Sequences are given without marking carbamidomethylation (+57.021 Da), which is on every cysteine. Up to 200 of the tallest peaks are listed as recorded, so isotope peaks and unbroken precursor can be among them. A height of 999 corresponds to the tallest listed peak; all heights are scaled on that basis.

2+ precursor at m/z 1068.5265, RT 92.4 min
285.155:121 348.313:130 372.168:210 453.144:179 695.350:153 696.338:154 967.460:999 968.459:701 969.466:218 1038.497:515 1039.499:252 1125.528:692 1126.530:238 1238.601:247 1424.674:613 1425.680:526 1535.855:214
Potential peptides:
1. AVNWAGIGELSAPSSLFECK, 90%
PTMs: only the fixed ones; Formula: C95H146N24O30S; Precursor mass error: +1.3 ppm; Intensity explained: 92%; Species: Mus musculus; Neutral mass: 2135.038 Da
Annotation:
  285.155 b(3)
  372.168 internal-NWA
  695.350 b(7)-NH3
  696.338 y(5)
  967.460 y(8)
  968.459 y(8) iso1
  969.466 y(8) iso2
  1038.497 y(9)
  1039.499 y(9) iso1
  1125.528 y(10)
  1126.530 y(10) iso1
  1238.601 y(11)
  1424.674 y(13)
  1425.680 y(13) iso1

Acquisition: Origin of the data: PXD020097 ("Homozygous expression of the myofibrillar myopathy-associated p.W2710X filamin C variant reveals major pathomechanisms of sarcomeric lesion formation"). In terms of species, the sample is from Mus musculus. The proteins had been digested by trypsin. Instrument of acquisition: Q Exactive.